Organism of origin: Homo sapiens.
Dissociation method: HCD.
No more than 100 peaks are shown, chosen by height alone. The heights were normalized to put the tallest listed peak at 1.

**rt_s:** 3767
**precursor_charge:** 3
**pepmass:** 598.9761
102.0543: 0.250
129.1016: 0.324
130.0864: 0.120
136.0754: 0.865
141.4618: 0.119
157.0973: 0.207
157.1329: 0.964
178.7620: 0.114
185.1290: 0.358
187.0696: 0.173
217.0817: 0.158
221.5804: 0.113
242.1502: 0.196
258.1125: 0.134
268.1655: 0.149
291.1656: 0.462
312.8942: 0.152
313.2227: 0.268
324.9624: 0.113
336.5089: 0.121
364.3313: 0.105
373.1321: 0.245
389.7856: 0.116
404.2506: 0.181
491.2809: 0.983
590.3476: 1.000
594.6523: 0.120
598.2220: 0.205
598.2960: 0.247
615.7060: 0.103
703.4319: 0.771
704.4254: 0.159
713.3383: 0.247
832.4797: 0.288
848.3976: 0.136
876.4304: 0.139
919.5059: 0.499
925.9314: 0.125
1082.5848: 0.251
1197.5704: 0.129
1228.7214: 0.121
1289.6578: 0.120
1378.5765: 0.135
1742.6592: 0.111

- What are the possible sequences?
  AIGVADADYSELVSIGSK (0.99)

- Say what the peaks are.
  102.0543 [immonium E], 129.1016 [y1-H2O], 130.0864 [y1-NH3], 136.0754 [immonium Y], 157.0973 [int(GV)], 157.1329 [a2], 185.1290 [b2], 187.0696 [int(AD)], 217.0817 [int(SE)], 242.1502 [b3], 291.1656 [y3], 373.1321 [int(ADAD)], 404.2506 [y4], 491.2809 [y5], 590.3476 [y6], 703.4319 [y7], 713.3383 [b8], 832.4797 [y8], 919.5059 [y9], 1082.5848 [y10]